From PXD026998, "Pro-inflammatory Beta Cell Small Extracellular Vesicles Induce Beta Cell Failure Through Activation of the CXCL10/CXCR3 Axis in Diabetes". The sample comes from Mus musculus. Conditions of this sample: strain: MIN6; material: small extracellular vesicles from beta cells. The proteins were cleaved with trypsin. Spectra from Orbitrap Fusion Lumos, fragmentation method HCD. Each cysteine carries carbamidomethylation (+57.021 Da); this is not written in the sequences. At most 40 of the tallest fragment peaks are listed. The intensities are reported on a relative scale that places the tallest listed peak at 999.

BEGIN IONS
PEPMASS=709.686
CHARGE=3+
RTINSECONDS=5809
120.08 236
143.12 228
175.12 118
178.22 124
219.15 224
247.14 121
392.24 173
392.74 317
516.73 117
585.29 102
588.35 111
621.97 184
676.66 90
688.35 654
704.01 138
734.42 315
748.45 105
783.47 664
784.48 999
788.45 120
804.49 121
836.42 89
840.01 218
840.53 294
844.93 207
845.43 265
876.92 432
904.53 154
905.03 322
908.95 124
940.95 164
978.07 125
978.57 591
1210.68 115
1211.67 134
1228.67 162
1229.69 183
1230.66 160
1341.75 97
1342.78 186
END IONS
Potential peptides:
1. VFQPFFVELTM(ox)PYSVIR + a potassium ion in place of a proton (+37.956 Da) (site open) - 0.40
Fragment annotation: y1 at 175.12 | y6 at 734.42 | y14^2 at 876.92 | y15^2 at 940.95 | y16^3 at 676.66 | b2 at 247.14 | y15-64^2 at 908.95 | a2 at 219.15 | prec-64^3 at 688.35 | prec-17^3 at 704.01 | imm. F at 120.08